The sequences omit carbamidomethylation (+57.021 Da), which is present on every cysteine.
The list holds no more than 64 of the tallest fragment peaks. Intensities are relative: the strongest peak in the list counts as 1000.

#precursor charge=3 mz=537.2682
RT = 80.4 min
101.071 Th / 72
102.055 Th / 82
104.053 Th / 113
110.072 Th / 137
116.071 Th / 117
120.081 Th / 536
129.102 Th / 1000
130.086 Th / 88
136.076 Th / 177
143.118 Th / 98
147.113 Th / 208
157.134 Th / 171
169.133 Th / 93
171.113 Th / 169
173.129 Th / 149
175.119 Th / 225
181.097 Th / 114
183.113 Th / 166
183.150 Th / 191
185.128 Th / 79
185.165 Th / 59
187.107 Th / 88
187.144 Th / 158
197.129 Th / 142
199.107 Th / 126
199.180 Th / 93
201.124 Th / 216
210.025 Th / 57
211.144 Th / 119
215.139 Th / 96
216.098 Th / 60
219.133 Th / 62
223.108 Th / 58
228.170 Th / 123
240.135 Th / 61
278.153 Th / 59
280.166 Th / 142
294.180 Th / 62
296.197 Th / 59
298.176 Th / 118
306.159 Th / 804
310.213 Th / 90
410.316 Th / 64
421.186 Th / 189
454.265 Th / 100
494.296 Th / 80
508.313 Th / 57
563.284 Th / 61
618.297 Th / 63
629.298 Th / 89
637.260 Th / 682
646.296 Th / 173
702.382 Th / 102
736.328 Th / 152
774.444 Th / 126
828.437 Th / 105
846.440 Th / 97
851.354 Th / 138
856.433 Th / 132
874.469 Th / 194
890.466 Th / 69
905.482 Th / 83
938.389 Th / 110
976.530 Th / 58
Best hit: VKPTVFSDVTDDMR
How sure: near certain
Mods: none
Theoretical neutral mass: 1608.7818 Da
Intensity explained: 38%
Bonds covered: 8 of 13
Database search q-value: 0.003
Observed mass: 1608.783 Da
Order not fixed by the main ion series: V1-K2, P3-F6, T10-D11
Fragment matches: 306.16 y2; 637.26 y5; 120.08 immonium F; 175.12 y1; 874.47 b8; 421.19 y3; 736.33 y6; 280.17 internal PTV-H2O; 851.35 y7; 228.17 b2; 211.14 b2-NH3; 298.18 internal PTV; 104.05 immonium M; 938.39 y8; 508.31 b5-NH3

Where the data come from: The analysed material came from Dreissena rostriformis bugensis. Conditions of this sample: material: digestive gland. Digest: trypsin. Run on Q Exactive HF-X.